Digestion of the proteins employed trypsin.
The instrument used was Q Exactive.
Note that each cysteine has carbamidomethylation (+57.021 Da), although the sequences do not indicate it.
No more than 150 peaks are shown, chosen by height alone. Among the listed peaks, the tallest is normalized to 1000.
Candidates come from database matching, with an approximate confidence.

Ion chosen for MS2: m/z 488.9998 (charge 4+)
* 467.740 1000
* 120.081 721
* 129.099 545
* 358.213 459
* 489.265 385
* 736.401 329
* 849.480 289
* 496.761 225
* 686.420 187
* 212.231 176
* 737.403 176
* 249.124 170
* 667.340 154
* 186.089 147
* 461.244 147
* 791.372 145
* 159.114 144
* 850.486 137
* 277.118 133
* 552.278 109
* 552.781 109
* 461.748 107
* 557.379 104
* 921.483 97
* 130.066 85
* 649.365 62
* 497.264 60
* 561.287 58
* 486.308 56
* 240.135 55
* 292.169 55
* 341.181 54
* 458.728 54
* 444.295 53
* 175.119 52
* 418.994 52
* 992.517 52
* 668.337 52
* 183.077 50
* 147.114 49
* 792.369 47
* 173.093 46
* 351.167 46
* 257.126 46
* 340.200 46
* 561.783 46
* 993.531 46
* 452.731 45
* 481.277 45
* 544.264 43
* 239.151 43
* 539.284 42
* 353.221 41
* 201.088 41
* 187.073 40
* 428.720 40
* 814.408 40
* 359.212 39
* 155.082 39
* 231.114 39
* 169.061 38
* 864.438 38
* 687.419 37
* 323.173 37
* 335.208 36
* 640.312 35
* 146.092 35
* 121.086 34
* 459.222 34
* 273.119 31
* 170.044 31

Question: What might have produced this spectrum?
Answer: QKLEGEFEAGQSYKPNK
Probability correct: 99%

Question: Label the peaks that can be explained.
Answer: 147.114: y1; 358.213: y3; 486.308: y4; 649.365: y5; 736.401: y6; 921.483: y8; 461.244: y8++; 992.517: y9; 496.761: y9++; 561.287: y10++; 340.200: y3-H2O; 341.181: y3-NH3; 452.731: y8-NH3++; 552.278: y10-H2O++; 239.151: b2-H2O; 240.135: b2-NH3; 353.221: b3-NH3; 481.277: b4-H2O; 539.284: b5-NH3; 667.340: b6-H2O; 814.408: b7-H2O; 169.061: int EG-H2O; 173.093: int EA-CO; 183.077: int EA-H2O; 186.089: int GQ; 187.073: int EG; 201.088: int EA; 249.124: int EF-CO; 257.126: int AGQ; 273.119: int GQS; 277.118: int EF; 292.169: int YK; 120.081: imm(F); 121.086: imm(F) M+1; 461.748: y8++ M+1; 497.264: y9++ M+1; 552.781: y10-H2O++ M+1; 668.337: b6-H2O M+1; 737.403: y6 M+1

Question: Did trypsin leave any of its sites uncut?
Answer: 1, on the C-terminal side of K2.